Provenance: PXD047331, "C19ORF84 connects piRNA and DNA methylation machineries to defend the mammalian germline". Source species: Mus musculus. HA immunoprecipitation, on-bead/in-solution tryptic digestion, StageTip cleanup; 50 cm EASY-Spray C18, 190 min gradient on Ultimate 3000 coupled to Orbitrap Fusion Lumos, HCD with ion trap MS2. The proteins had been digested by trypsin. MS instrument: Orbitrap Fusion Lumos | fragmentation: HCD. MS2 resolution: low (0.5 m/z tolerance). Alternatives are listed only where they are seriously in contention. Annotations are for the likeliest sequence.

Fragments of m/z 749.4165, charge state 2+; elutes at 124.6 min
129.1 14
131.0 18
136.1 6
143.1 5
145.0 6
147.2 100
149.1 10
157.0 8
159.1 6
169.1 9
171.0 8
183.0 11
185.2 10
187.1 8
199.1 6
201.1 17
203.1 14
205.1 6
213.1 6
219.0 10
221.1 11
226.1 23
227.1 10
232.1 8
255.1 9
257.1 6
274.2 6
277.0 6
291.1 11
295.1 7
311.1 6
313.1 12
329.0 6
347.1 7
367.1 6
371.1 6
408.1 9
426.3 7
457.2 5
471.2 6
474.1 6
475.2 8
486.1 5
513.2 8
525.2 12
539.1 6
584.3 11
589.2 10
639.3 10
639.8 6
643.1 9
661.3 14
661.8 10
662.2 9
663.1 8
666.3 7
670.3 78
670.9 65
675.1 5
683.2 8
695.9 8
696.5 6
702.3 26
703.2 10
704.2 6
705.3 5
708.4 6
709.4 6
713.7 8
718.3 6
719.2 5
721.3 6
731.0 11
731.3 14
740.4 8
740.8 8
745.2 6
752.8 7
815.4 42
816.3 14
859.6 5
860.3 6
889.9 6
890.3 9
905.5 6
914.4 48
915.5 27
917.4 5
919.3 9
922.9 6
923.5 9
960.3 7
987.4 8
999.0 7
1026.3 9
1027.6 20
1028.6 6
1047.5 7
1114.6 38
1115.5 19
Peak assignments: 232.1 -> y2 +GR; 474.1 -> y4 +EL; 589.2 -> y5 +D; 702.3 -> y6 +L; 815.4 -> y7 +I; 408.1 -> y7^2+; 914.4 -> y8 +V; 1027.6 -> y9 +L; 1114.6 -> y10 +S; 670.3 -> y12^2+ +PQ; 159.1 -> b2 +AS; 471.2 -> b5 +PQS; 584.3 -> b6 +L; 683.2 -> b7 +V; 157.0 -> y1-18; 457.2 -> y4-17; 367.1 -> b4-17; 666.3 -> b7-17; 131.0 -> a2; 740.4 -> prec-18^2+; 703.2 -> y6 isotope; 816.3 -> y7 isotope; 915.5 -> y8 isotope; 1028.6 -> y9 isotope; 1115.5 -> y10 isotope
Leading candidate: ASPQSLVILDELGR
Certainty: 0.99
Mods: none
Elemental formula: C65H112N18O22
Precursor error: -0.9 ppm
Share of listed intensity explained: 37%
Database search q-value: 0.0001
Taxon: Mus musculus
Neutral mass: 1496.818 Da